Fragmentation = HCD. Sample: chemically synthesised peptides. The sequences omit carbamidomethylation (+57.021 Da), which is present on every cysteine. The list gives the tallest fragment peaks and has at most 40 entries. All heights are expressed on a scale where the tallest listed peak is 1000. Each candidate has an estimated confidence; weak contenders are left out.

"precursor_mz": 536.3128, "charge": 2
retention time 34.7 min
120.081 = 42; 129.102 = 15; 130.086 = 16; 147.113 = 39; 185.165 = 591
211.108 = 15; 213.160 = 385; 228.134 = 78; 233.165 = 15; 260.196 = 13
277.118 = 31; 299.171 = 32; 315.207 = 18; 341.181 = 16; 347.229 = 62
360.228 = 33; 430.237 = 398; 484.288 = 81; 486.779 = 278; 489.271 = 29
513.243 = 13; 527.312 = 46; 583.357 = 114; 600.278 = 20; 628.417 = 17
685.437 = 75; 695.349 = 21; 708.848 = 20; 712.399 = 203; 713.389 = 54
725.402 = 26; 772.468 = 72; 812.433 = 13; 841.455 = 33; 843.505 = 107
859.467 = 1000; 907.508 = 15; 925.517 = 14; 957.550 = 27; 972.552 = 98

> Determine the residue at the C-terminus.
Lysine (K).

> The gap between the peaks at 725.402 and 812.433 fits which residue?
The spacing comes out at 87.031. That corresponds to serine (S), residue mass 87.032.

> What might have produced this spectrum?
VLFEVHSLK
Chance of being right: 99%
Also possible: n/a

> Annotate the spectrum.
y1 = 147.113, y2 = 260.196, y3 = 347.229, y4 = 484.288, y5 = 583.357, y6 = 712.399, y7 = 859.467, y7 2+ = 430.237, y8 = 972.552, y8 2+ = 486.779, b2 = 213.160, b3 = 360.228, b4 = 489.271, b6 = 725.402, b7 = 812.433, b8 = 925.517, y1-H2O = 129.102, y1-NH3 = 130.086, y7-H2O = 841.455, b8-H2O = 907.508, a2 = 185.165, precursor-H2O 2+ = 527.312, FE internal = 277.118, FEVH internal = 513.243, imm(F) = 120.081

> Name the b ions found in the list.
b2, b3, b4, b6, b7 and b8.

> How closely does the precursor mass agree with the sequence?
By calculation the m/z is 536.3135, which means an error of -1.3 ppm.